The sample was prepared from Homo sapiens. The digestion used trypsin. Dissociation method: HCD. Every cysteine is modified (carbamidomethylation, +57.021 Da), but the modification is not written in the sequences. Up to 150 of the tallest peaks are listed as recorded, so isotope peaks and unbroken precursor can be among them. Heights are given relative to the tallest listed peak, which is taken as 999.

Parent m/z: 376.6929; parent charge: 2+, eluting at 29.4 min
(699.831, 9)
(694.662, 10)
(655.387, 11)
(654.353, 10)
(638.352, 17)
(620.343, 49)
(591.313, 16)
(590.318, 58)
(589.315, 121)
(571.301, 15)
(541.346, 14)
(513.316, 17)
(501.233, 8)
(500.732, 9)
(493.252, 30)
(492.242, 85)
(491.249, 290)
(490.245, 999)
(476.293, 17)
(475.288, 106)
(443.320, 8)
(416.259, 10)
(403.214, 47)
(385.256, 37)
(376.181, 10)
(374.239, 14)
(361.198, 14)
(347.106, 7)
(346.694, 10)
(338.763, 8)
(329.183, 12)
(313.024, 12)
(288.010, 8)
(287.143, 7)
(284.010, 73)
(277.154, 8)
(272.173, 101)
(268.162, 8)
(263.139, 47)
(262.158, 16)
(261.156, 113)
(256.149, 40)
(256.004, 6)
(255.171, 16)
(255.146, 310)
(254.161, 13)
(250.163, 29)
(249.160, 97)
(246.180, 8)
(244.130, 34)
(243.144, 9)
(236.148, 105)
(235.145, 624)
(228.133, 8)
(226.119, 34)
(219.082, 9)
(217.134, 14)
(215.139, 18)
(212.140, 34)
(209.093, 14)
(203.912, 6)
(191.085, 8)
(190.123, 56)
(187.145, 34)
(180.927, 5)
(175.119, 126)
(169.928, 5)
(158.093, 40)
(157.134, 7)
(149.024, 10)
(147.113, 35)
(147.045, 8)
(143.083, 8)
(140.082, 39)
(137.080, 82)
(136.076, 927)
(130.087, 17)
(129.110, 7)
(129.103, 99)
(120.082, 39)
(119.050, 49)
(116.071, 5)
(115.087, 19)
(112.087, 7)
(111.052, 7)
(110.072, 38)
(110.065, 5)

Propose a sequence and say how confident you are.
YVSMPR - 99%

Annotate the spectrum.
112.087 imm R-NH3 | 136.076 imm Y | 137.080 imm Y isotope | 158.093 y_1-NH3 | 175.119 y_1 | 191.085 SM-CO internal | 219.082 SM internal | 235.145 a_2 | 236.148 a_2 isotope | 254.161 y_2-H2O | 255.146 y_2-NH3 | 256.149 y_2-NH3 isotope | 263.139 b_2 | 272.173 y_2 | 403.214 y_3 | 490.245 y_4 | 491.249 y_4 isotope | 571.301 y_5-H2O | 589.315 y_5 | 590.318 y_5 isotope

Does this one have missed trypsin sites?
It has none.

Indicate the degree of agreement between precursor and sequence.
Calculation gives m/z 376.6916, hence an error of +3.4 ppm.